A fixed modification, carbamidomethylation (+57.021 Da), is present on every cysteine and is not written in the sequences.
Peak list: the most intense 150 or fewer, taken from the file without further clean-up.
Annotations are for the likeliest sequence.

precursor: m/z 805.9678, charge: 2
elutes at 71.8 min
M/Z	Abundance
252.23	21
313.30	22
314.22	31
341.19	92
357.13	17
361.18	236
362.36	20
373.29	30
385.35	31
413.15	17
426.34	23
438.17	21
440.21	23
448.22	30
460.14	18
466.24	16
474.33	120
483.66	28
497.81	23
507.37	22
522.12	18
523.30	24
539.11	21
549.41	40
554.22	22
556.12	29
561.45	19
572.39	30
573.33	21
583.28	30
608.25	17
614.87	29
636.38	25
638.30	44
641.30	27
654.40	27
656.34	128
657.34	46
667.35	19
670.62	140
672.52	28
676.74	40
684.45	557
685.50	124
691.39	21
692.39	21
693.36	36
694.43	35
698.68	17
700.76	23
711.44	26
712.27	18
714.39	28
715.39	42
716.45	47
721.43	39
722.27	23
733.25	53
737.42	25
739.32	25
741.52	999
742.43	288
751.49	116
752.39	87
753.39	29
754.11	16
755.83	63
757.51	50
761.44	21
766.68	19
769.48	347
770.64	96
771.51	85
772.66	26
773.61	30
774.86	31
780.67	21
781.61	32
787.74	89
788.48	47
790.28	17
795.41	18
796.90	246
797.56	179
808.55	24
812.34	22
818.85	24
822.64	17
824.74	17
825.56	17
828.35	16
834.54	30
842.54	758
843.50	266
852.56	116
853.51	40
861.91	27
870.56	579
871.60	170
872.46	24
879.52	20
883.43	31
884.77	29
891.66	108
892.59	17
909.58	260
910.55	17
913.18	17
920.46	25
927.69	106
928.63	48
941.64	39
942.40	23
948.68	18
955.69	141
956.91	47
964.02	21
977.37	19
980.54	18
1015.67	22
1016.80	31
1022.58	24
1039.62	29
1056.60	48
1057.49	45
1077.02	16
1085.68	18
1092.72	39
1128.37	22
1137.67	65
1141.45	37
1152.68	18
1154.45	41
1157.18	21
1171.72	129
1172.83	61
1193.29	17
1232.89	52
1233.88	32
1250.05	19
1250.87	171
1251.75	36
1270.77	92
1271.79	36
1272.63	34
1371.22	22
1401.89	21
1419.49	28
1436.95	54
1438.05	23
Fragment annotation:
313.30,a4
341.19,b4
361.18,y2
362.36,y2 isotope
474.33,y3
638.30,b7-H2O
656.34,b7
657.34,b7 isotope
684.45,y5
685.50,y5 isotope
741.52,y6
742.43,y6 isotope
751.49,b8-H2O
769.48,b8
796.90,precursor-H2O++
842.54,y7
843.50,y7 isotope
852.56,b9-H2O
853.51,b9-H2O isotope
870.56,b9
871.60,b9 isotope
909.58,b10-H2O
910.55,b10-H2O isotope
927.69,b10
928.63,b10 isotope
955.69,y8
1039.62,y9-NH3
1056.60,y9
1137.67,b12
1171.72,y10
1172.83,y10 isotope
1250.87,b13
1251.75,b13 isotope
1270.77,y11
1271.79,y11 isotope
1436.95,b14
1438.05,b14 isotope
Interpretation: AVAVVDTLTGPLLWR
Assignment confidence: high
Molecular formula: C75H123N19O20
Calculated mass: 1609.9192 Da
Precursor mass error: +1.2 ppm
Matched intensity: 65%

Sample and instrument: Organism(s): Cutibacterium granulosum DSM 20700. Proteins were cut into peptides with trypsin. Spectra from Orbitrap Fusion Lumos, fragmentation method CID. Fragment masses are of low resolution, good to about 0.5 m/z.